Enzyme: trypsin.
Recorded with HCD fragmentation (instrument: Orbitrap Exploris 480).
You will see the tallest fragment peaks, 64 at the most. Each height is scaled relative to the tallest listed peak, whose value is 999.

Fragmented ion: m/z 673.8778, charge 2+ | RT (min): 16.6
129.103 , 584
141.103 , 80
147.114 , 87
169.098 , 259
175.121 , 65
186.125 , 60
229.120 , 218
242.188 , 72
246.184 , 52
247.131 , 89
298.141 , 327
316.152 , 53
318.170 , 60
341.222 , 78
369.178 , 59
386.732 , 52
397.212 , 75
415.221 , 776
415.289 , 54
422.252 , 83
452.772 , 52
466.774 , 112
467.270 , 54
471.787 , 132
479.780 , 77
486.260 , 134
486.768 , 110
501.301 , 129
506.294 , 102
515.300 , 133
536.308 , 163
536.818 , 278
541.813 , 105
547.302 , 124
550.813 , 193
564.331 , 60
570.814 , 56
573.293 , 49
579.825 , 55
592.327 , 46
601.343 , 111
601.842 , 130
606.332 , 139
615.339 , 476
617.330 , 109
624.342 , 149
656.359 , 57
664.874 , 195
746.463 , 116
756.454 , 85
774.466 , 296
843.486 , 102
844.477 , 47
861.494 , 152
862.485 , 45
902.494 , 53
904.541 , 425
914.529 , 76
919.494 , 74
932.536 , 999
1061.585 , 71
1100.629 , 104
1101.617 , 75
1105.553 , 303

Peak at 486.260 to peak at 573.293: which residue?
The spacing comes out at 87.033. That corresponds to serine (S), residue mass 87.032.

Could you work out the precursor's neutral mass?
The neutral mass is 1345.741 Da, from (m/z − 1.00728) × 2.

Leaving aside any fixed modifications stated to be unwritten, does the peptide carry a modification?
No, nothing to report.

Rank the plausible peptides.
YRNLKVSAPAEV
Reliability: 99%

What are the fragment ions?
141.103 AP-CO internal; 169.098 AP internal; 229.120 y2-H2O; 242.188 LK internal; 247.131 y2; 298.141 PAE internal; 318.170 y3; 369.178 APAE internal; 397.212 y4-H2O; 415.221 y4; 422.252 b7-H2O 2+; 466.774 b8 2+; 486.260 y5; 506.294 b9-H2O 2+; 515.300 b9 2+; 541.813 b10-H2O 2+; 547.302 b4; 550.813 b10 2+; 573.293 y6; 606.332 b11-H2O 2+; 615.339 b11 2+; 664.874 p-H2O 2+; 756.454 b6-H2O; 774.466 b6; 843.486 b7-H2O; 844.477 b7-NH3; 861.494 b7; 904.541 a8; 914.529 b8-H2O; 932.536 b8; 1100.629 b10

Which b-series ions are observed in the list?
b4, b6, b7, b8, b9, b10 and b11.

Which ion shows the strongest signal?
mz=932.536; ion=b8; description=the first 8 residues (YRNLKVSA), charge 1+